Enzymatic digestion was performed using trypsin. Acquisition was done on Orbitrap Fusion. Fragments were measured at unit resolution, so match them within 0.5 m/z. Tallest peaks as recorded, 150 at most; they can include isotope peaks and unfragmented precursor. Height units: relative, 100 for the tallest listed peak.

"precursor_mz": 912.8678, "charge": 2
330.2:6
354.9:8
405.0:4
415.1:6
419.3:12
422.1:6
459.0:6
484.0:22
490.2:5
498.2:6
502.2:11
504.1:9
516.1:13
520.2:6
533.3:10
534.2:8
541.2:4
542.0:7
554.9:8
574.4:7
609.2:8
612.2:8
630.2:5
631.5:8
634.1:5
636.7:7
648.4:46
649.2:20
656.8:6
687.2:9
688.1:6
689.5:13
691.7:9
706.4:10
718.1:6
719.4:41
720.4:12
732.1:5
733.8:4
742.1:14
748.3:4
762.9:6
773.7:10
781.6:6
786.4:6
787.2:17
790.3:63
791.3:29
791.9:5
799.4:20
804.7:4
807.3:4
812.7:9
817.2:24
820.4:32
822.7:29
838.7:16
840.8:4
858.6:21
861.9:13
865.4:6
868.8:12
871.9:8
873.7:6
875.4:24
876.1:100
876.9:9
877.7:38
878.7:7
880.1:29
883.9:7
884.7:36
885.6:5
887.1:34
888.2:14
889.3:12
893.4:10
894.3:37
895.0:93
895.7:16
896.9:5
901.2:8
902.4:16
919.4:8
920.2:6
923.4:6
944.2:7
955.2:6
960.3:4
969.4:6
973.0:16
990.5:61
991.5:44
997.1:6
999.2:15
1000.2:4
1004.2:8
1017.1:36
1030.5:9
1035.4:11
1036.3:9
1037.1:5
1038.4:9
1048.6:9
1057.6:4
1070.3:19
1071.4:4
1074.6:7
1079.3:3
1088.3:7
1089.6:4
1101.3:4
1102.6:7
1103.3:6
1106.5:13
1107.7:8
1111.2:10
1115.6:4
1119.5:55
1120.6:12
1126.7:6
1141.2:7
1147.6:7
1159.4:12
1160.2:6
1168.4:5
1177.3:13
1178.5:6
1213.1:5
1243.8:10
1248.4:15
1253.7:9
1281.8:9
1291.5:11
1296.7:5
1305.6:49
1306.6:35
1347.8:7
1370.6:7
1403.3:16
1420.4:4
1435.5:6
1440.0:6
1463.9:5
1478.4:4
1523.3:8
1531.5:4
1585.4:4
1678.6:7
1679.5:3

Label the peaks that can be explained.
m/z 502.2: b5-H2O
m/z 520.2: b5
m/z 630.2: y5-H2O
m/z 648.4: y5
m/z 706.4: b7
m/z 719.4: y6
m/z 720.4: y6 iso1
m/z 790.3: y7
m/z 791.3: y7 iso1
m/z 817.2: b8-H2O
m/z 902.4: y8-NH3
m/z 919.4: y8
m/z 990.5: y9
m/z 991.5: y9 iso1
m/z 1035.4: b10
m/z 1036.3: b10 iso1
m/z 1088.3: b11-H2O
m/z 1106.5: b11
m/z 1107.7: b11 iso1
m/z 1119.5: y10
m/z 1120.6: y10 iso1
m/z 1159.4: b12-H2O
m/z 1177.3: b12
m/z 1178.5: b12 iso1
m/z 1248.4: y11
m/z 1291.5: b13
m/z 1305.6: y12
m/z 1306.6: y12 iso1
m/z 1420.4: b14
m/z 1531.5: b15-H2O

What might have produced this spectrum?
1) ESSSEGEEAEAANEEEK (0.99)